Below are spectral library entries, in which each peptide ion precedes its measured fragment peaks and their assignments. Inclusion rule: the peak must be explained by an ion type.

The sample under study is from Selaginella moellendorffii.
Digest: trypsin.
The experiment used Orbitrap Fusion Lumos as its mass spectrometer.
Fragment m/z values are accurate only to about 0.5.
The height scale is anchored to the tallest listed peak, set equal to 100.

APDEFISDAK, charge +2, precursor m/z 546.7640
218.21 (7.84) (y2+),
333.30 (4.63) (y3+),
413.29 (6.82) (b4+),
420.34 (10.27) (y4+),
511.49 (100.00) (y9++),
533.40 (17.57) (y5+),
538.06 (46.73) (precursor-H2O++),
560.47 (6.87) (b5+),
673.55 (8.04) (b6+),
674.47 (2.87) (b6+ iso1),
680.55 (21.02) (y6+),
681.44 (7.30) (y6+ iso1),
809.60 (13.77) (y7+),
810.65 (4.03) (y7+ iso1),
875.57 (36.55) (b8+),
876.59 (16.00) (b8+ iso1),
924.59 (36.25) (y8+),
925.57 (15.09) (y8+ iso1),
946.64 (4.03) (b9+)
ID confidence: confident

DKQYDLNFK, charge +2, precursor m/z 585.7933
226.21 (9.63) (b2-H2O+),
244.28 (5.52) (b2+),
354.37 (5.70) (b3-H2O+),
372.26 (9.12) (b3+),
408.36 (5.25) (y3+),
517.37 (3.67) (b4-H2O+),
519.60 (12.78) (y8-H2O++),
521.39 (29.00) (y4+),
522.51 (7.88) (y4+ iso1),
528.56 (57.76) (y8++),
535.48 (9.58) (b4+),
536.47 (3.08) (b4+ iso1),
577.18 (100.00) (precursor-H2O++),
636.48 (14.07) (y5+),
637.57 (3.83) (y5+ iso1),
650.37 (20.85) (b5+),
651.39 (3.82) (b5+ iso1),
763.53 (4.42) (b6+),
799.51 (53.17) (y6+),
800.55 (23.55) (y6+ iso1),
909.63 (5.34) (y7-H2O+),
927.62 (67.43) (y7+),
928.66 (34.40) (y7+ iso1)
ID confidence: confident

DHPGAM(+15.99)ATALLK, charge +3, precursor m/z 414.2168
253.21 (11.15) (b2+),
313.32 (40.58) (b6++),
348.95 (14.48) (b7++),
382.43 (14.14) (y7++),
399.43 (12.90) (b8++),
408.38 (100.00) (precursor-H2O+++),
444.34 (12.39) (y4+),
445.44 (3.77) (y4+ iso1),
478.31 (17.02) (b5+),
479.38 (4.14) (b5+ iso1),
486.08 (50.05) (y10-H2O++),
545.50 (10.77) (y5+),
548.07 (9.06) (b11++),
563.21 (9.57) (y11++),
616.52 (33.33) (y6+),
625.36 (2.70) (b6+)
ID confidence: confident

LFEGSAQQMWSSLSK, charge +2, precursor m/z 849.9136
434.36 (26.61) (y4+),
521.50 (65.20) (y5+),
707.55 (90.41) (y6+),
708.61 (37.94) (y6+ iso1),
715.50 (29.13) (b7-H2O+),
733.60 (36.37) (b7+),
793.72 (64.50) (y14++),
838.51 (100.00) (y7+),
839.53 (64.55) (y7+ iso1),
840.75 (83.63) (precursor-H2O++),
966.67 (84.77) (y8+),
992.69 (77.72) (b9+),
993.66 (32.17) (b9+ iso1),
1094.84 (99.57) (y9+),
1095.81 (65.26) (y9+ iso1),
1165.76 (49.76) (y10+),
1178.80 (54.04) (b10+),
1179.83 (34.07) (b10+ iso1),
1309.87 (60.87) (y12+),
1310.94 (56.26) (y12+ iso1)
ID confidence: confident

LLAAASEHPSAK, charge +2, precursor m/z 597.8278
298.31 (12.80) (b3+),
369.39 (12.65) (b4+),
402.39 (18.25) (y4+),
440.45 (8.29) (b5+),
485.09 (71.27) (y10++),
522.36 (11.28) (y5-NH3+),
539.41 (29.43) (y5+),
541.57 (38.94) (y11++),
588.96 (100.00) (precursor-H2O++),
668.54 (32.88) (y6+),
737.64 (8.97) (y7-H2O+),
755.60 (67.67) (y7+),
756.66 (40.81) (y7+ iso1),
793.55 (27.69) (b8+),
794.73 (15.92) (b8+ iso1),
808.54 (9.14) (y8-H2O+),
826.77 (24.03) (y8+),
880.58 (7.25) (y9-NH3+),
897.69 (19.91) (y9+),
968.71 (40.11) (y10+),
969.78 (30.94) (y10+ iso1),
1048.75 (14.66) (b11+)
ID confidence: confident